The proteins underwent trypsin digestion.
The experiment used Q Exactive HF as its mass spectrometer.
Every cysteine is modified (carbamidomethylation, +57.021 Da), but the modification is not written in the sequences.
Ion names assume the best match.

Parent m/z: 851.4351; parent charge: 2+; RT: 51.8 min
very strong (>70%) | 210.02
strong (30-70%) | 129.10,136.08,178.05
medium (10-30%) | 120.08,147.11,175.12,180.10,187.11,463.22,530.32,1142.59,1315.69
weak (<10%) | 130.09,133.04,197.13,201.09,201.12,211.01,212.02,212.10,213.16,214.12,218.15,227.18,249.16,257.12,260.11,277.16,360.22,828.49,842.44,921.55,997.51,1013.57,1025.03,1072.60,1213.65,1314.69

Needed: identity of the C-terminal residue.
Lysine, written K.

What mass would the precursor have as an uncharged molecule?
By the relation M = (m/z − 1.00728) × 2, M is 1700.856 Da.

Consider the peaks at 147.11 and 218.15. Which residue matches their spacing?
Difference 71.04, in line with alanine (A) (residue mass 71.04).

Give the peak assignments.
| m/z | ion |
|---|---|
| 147.11 | y1 +K |
| 218.15 | y2 +A |
| 360.22 | y4 +AA |
| 530.32 | y6 +GI |
| 828.49 | y9 +INA |
| 1013.57 | y11 +AN |
| 1142.59 | y12 +E |
| 1213.65 | y13 +A |
| 1314.69 | y14 +T |
| 260.11 | b3 +MGA |
| 129.10 | y1-H2O |
| 130.09 | y1-NH3 |
| 201.12 | y2-NH3 |
| 842.44 | parent-H2O^2 |
| 214.12 | int. AAA |
| 257.12 | int. GAQ |
| 1315.69 | y14+i |

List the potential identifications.
MGAQTAEANINAGIAAAK 0.99